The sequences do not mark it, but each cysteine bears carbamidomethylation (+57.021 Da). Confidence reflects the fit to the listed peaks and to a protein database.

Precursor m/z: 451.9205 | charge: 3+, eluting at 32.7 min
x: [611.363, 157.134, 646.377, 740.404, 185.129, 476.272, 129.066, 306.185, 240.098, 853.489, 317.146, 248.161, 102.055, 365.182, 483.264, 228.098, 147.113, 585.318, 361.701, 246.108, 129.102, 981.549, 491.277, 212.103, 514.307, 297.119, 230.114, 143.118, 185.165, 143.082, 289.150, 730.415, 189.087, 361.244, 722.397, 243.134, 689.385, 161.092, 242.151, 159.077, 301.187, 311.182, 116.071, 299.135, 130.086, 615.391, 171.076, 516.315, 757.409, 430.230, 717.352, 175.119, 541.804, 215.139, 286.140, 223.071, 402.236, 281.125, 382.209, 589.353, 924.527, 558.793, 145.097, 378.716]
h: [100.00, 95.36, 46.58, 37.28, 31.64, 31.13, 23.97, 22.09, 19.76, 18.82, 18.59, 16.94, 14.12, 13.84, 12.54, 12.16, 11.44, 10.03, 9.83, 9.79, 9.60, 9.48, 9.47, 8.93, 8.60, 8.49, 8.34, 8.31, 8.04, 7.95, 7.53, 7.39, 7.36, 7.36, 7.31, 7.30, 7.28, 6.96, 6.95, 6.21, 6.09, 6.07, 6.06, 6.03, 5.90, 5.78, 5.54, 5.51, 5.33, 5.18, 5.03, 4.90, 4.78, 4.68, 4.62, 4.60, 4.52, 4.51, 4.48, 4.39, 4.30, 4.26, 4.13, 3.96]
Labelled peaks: y(1) +K (147.113); y(3) +PG (301.187); y(5) +GR (514.307); y(6) +P (611.363); y(6)^2 (306.185); y(7) +E (740.404); y(8) +I (853.489); y(9) +A (924.527); y(10) +G (981.549); y(10)^2 (491.277); y(11)^2 +T (541.804); y(12)^2 +S (585.318); b(2) +AL (185.129); b(5) +STG (430.230); y(1)-18 (129.102); y(1)-17 (130.086); y(7)-18 (722.397); y(7)-18^2 (361.701); a(2) (157.134); a(5) (402.236); GA internal (129.066); TG internal (159.077); ST-28 internal (161.092); ST-18 internal (171.076); ST internal (189.087); TGA-18 internal (212.103); IE-28 internal (215.139); STG-18 internal (228.098); TGA internal (230.114); GAI internal (242.151); IE internal (243.134); STG internal (246.108); PGR internal (311.182); STGA internal (317.146); Imm-E (102.055)
Ranked matches:
* ALSTGAIEPGRPGK (prob. 99%)
Monoisotopic mass: 1352.7412 Da
Matched intensity: 67%
Bond coverage: 10 of 13

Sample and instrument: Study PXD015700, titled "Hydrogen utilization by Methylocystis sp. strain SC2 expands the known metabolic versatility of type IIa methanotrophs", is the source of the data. The analysed material came from Methylocystis hydrogenophila. Experimental condition: strain: SC2; material: cells. Protease for the digest: trypsin. Data acquired on Q Exactive.